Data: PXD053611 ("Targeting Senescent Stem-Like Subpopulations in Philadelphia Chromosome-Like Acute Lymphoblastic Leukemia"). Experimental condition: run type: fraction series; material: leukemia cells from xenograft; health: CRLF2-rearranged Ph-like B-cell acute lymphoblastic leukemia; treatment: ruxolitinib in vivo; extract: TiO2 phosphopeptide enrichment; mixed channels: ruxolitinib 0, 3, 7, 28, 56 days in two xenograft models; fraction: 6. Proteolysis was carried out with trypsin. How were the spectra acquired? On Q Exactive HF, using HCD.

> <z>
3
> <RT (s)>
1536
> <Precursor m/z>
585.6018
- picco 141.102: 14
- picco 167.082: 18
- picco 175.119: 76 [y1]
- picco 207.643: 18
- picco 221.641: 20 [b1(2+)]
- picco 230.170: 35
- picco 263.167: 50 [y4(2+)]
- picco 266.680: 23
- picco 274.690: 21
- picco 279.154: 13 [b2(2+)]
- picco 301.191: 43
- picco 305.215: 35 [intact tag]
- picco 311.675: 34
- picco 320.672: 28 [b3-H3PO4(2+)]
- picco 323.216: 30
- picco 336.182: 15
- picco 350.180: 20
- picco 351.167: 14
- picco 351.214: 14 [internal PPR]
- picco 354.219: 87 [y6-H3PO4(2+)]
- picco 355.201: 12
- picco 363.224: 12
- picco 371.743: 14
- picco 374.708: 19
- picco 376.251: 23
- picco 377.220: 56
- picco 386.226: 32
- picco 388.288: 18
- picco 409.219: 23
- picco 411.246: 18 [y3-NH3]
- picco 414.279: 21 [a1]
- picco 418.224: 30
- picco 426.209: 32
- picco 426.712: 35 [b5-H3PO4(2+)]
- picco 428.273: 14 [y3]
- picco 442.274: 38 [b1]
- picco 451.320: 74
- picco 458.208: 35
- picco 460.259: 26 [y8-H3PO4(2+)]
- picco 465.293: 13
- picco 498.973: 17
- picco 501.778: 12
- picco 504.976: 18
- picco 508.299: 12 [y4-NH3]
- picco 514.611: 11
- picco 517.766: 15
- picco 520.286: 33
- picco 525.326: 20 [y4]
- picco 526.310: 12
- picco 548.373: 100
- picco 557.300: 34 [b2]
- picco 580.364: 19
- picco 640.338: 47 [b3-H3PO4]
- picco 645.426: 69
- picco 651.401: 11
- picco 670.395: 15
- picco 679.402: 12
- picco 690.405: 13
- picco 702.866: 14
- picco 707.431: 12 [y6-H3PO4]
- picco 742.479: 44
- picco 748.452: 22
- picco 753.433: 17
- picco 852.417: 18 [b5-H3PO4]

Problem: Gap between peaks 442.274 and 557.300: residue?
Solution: Gap: 115.026 | Match: aspartate (D) | Residue mass: 115.027

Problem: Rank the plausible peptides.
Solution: (tmtpro)-HDT(ph)PDLS(ph)PPRR - confident

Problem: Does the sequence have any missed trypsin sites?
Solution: The peptide has 1, after R10.